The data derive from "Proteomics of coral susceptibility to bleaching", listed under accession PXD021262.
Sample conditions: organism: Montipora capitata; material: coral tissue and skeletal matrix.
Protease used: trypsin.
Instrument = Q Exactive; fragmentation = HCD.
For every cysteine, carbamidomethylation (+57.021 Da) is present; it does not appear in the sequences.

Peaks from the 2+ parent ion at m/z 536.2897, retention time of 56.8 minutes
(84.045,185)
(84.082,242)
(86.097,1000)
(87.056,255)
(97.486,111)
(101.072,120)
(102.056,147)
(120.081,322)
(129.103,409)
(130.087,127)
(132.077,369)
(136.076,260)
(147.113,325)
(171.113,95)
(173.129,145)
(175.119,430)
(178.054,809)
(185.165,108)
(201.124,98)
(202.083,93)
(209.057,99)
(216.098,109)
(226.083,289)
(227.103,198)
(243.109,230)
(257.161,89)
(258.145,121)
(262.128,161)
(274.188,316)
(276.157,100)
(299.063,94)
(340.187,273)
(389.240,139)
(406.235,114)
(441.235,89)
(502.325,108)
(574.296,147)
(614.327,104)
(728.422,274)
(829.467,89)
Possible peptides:
- NQTPELLEK (high, 99%)
Modifications: none | Molecular formula: C46H78N12O17 | Precursor error: +3.8 ppm | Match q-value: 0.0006 | Measured neutral mass: 1070.565 Da | Cleavage: one end was not made by the enzyme | Residues whose order the peaks leave open: N1-Q2, P4-E5
Assignments:
mz,ion
147.113,y1
276.157,y2
389.240,y3
502.325,y4
728.422,y6
829.467,y7
243.109,b2
129.103,y1-H2O
130.087,y1-NH3
258.145,y2-H2O
406.235,y7-H2O²⁺
226.083,b2-NH3
87.056,a1
340.187,internal-PEL
441.235,internal-TPEL
84.045,E-H2O immonium
84.082,K-NH3 immonium
86.097,L/I immonium
101.072,Q immonium
102.056,E immonium